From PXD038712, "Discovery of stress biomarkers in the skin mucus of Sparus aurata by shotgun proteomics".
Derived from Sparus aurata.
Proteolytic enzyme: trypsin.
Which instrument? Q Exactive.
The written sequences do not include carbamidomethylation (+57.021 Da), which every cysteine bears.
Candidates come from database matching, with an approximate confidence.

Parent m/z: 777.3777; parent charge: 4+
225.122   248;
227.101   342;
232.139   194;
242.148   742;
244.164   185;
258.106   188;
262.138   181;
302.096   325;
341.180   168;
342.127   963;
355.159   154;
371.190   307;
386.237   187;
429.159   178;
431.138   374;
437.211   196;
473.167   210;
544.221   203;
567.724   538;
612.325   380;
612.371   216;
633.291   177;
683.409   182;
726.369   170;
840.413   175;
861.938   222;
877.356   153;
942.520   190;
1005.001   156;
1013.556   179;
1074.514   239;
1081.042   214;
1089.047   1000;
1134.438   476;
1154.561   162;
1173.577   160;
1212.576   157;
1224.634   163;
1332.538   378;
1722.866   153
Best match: IQESPEDMPAGQTPHTTIVYAHNDLVDK
Match confidence: high
Close rivals: none
Mods: none | Molecular formula: C134H208N36O47S | Precursor error: +3.3 ppm | Bonds covered: 10 of 27 | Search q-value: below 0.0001 | Source protein: DNA replication licensing factor MCM4 (MCM4, A0A671UPR7) | Protein positions: 339-366 | Neutral mass: 3105.482 Da | Stretches of unproven order: I1-Q2, S4-D7, P9-A10, G11-T13, P14-I18, Y20-A21, H22-V26, D27-K28
Annotation: b2-NH3 (225.122), b2 (242.148), y2 (262.138), int(PED) (342.127), b3 (371.190), int(SPED) (429.159), int(TPHT) (437.211), int(PEDM) (473.167), y20+++ (726.369), y7 (840.413), y15++ (861.938), y18++ (1005.001), y9 (1074.514), y20++ (1089.047), y21++ (1154.561), y10 (1173.577), y15 (1722.866)